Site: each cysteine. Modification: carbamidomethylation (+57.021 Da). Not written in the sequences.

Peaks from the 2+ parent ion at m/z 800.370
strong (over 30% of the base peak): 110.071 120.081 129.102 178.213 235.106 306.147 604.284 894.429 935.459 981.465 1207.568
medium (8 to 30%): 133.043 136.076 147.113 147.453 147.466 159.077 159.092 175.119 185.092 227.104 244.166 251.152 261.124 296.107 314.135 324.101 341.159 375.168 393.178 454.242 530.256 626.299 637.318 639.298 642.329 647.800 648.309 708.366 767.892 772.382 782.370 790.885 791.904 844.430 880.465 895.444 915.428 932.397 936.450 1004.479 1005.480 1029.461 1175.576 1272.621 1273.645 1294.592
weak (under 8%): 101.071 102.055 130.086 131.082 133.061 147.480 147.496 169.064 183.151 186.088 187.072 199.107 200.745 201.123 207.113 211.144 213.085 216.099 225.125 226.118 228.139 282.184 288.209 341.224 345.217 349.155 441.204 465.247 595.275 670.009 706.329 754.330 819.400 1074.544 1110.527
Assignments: 341.159: y3+ +HQG, 454.242: y4+ +L, 894.429: y8+, 981.465: y9+ +S, 1110.527: y10+ +E, 1207.568: y11+ +P, 604.284: y11++, 1294.592: y12+ +S, 647.800: y12++, 159.077: b2+ +SA, 306.147: b3+ +F, 393.178: b4+ +S, 186.088: y2-H2O+, 187.072: y2-NH3+, 595.275: y11-H2O++, 639.298: y12-NH3++, 375.168: b4-H2O+, 754.330: b14-NH3++, 131.082: a2+, 314.135: int SPE, 441.204: int PDLD, 101.071: imm. Q, 102.055: imm. E, 110.071: imm. H, 120.081: imm. F, 648.309: y12++ iso1, 895.444: y8+ iso1
Candidate: SAFSPESPDLDLHQG, almost certain, 99%
Mods: none
Formula: C69H102N18O26
Theoretical neutral mass: 1598.7213 Da
Intensity explained: 45%
Bonds covered: 8 of 14
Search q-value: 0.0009
Order not shown by the fragments: S1-A2, P8-D11, H13-G15

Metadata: Sample details: run type: standard; material: synthetic tryptic peptide pool. MS instrument: Orbitrap Fusion ETD | fragmentation: HCD. Source: synthetic peptides.